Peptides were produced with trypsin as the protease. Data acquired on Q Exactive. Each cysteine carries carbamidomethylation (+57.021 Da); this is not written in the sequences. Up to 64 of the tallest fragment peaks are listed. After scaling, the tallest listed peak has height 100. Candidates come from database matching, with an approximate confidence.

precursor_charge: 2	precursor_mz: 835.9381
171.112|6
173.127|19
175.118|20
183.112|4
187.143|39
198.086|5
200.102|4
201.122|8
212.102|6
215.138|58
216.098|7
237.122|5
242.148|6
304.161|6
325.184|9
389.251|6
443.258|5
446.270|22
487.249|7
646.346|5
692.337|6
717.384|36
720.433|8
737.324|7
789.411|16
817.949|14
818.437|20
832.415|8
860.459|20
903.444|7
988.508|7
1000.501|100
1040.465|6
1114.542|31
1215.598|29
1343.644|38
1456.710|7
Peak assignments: none
ID: unassigned
Neutral mass: 1669.862 Da